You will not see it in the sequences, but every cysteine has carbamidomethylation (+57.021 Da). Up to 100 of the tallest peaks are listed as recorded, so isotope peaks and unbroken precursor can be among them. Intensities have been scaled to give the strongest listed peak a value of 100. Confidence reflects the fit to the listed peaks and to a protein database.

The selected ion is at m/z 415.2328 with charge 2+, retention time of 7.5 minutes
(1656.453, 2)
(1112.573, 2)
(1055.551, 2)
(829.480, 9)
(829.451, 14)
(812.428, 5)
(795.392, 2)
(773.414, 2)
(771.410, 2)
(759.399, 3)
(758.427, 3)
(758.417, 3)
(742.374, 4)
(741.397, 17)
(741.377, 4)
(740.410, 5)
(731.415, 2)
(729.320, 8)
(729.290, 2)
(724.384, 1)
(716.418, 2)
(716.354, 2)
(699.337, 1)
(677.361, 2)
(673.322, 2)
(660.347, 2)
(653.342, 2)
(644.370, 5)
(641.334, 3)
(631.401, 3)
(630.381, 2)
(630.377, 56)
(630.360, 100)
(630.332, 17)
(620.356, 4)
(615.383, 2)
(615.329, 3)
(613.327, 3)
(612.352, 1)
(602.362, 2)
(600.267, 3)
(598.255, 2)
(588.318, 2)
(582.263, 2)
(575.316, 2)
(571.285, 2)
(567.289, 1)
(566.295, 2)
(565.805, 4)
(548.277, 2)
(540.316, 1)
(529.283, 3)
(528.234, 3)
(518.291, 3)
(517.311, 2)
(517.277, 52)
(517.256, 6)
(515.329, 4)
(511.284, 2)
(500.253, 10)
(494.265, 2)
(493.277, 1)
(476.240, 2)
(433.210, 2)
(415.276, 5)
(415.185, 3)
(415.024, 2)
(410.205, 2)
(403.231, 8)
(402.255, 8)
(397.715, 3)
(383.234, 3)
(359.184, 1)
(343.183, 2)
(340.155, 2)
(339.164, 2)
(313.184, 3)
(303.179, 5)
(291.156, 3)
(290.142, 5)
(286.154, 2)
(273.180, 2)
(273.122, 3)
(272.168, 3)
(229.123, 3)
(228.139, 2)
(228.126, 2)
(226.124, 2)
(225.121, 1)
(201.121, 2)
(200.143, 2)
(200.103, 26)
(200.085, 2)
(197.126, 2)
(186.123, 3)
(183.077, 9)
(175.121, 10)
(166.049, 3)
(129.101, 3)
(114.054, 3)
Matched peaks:
175.121	y1+
183.077	b2-NH3+
200.103	b2+
273.122	y2-NH3+
290.142	y2+
313.184	b3+
403.231	y3+
410.205	b4-NH3+
500.253	y4-NH3+
517.277	y4+
540.316	b5+
612.352	y5-H2O+
613.327	y5-NH3+
630.360	y5+
740.410	y6-H2O+
741.397	y6-NH3+
758.417	y6+
829.451	precursor+
Leading candidate: AQINIDR
ID confidence: 99%
Close rivals: none in contention
Mods: none | Monoisotopic mass: 828.4454 Da

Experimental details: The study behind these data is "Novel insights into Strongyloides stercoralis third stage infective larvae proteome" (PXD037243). Sample species: Strongyloides stercoralis. 10,000 iL3 lysed in RapiGest/TEAB with sonication; reduced (TCEP), alkylated (iodoacetamide), trypsin-digested, C18 cleanup. Micro-LC (Halo C18) and nano-LC (PepMap C18) with TripleTOF 5600+ DDA; searched with ProteinPilot/Mascot against S. stercoralis UniProt. Sample conditions: material: infective third-stage larvae (iL3); time: 3 days agar plate culture; extract: RapiGest SF in TEAB lysate, tryptic digest. Proteolysis: trypsin. Analysis was carried out on TripleTOF 5600.